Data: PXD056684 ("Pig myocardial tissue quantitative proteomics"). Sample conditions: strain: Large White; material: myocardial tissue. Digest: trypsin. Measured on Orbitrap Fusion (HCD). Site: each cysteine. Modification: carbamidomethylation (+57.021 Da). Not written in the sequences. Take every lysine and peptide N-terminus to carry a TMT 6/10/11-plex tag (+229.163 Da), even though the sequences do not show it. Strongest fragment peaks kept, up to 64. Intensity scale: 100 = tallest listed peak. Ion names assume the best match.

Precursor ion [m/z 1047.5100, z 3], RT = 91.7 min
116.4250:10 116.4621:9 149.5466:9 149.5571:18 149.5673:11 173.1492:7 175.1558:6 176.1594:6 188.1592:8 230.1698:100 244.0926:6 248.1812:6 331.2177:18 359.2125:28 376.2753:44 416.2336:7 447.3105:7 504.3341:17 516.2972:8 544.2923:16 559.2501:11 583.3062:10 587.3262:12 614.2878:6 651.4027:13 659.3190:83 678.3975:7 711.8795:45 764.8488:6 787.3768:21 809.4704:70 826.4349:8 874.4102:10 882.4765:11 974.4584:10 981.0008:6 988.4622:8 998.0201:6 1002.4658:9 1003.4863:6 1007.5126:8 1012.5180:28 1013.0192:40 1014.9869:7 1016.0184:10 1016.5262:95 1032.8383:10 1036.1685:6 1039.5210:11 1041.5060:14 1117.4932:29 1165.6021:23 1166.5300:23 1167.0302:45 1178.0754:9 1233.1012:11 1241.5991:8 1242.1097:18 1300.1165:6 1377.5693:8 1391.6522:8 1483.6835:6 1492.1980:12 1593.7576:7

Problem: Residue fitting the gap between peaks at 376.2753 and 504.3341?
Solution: Delta = 128.0588; match: glutamine (Q) (residue mass 128.0586).

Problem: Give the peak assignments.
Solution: intact tag 230.1698, int(QD) 244.0926, a1 331.2177, b1 359.2125, y1 376.2753, b2 416.2336, y2 504.3341, a3 516.2972, b3 544.2923, y9^2+ 583.3062, y3 651.4027, b4 659.3190, y11^2+ 711.8795, b5 787.3768, y5 809.4704, b6 874.4102, y14^2+ 882.4765, b15^2+ 988.4622, b7 1002.4658, y16^2+ 1012.5180, y16^2+ M+1 1013.0192, precursor-H2O^3+ 1041.5060, b8 1117.4932, y9 1165.6021, b19^2+ 1166.5300, b19^2+ M+1 1167.0302, y20-NH3^2+ 1233.1012, y20^2+ 1241.5991, y20^2+ M+1 1242.1097, b10 1377.5693, y23^2+ 1391.6522

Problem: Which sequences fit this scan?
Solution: EGQDQSQDMELVETRPSGDGTFQK 0.99

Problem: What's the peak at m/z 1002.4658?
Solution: The ion b7 accounts for m/z 1002.4658: the first 7 residues (EGQDQSQ), charge 1+.

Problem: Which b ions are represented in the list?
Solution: b1, b2, b3, b4, b5, b6, b7, b8, b10, b15 and b19.

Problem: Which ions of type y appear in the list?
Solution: y1, y2, y3, y5, y9, y11, y14, y16, y20 and y23.